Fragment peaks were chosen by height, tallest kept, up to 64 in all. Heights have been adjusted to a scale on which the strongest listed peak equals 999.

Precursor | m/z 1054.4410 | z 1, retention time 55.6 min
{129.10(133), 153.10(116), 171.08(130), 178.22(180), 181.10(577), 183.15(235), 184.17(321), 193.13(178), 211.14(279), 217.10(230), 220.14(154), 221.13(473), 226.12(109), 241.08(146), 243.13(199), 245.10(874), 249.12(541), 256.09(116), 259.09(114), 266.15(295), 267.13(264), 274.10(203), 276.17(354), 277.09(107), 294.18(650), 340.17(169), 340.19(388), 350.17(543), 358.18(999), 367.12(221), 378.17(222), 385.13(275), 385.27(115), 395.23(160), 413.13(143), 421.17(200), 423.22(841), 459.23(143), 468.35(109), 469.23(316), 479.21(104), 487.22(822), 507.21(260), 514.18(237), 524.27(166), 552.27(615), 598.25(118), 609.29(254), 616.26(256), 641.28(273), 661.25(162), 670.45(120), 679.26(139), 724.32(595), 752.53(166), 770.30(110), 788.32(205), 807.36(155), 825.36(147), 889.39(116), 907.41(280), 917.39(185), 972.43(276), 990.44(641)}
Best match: M[+15.9949]PLEEGDTF
Reliability: firm, 99%
Other contenders: none
Modified residues: oxidation on M1
Calculated mass: 1053.4325 Da
Precursor mass error: +1.2 ppm
Intensity explained: 60%
Cleavages seen: 6 of 8
Precursor neutral mass: 1053.434 Da
Assignments: 181.10 is b2-CH4SO; 217.10 is a2; 245.10 is b2; 249.12 is y2-H2O; 256.09 is int. GDT-H2O; 267.13 is y2; 274.10 is int. GDT; 294.18 is b3-CH4SO; 340.19 is int. PLE; 358.18 is b3; 421.17 is y4-H2O; 423.22 is b4-CH4SO; 459.23 is a4; 469.23 is int. PLEE; 487.22 is b4; 552.27 is b5-CH4SO; 598.25 is b5-H2O; 609.29 is b6-CH4SO; 616.26 is b5; 641.28 is int. PLEEGD; 679.26 is y6-H2O; 724.32 is b7-CH4SO; 770.30 is b7-H2O; 788.32 is b7; 825.36 is b8-CH4SO; 889.39 is y8-H2O; 907.41 is y8; 990.44 is precursor-CH4SO

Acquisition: Organism: Homo sapiens. Conditions of this sample: extract: HLA-I bound peptides (immunoprecipitation). These are peptides measured without any protease digest. Acquisition: HCD on Orbitrap Fusion Lumos.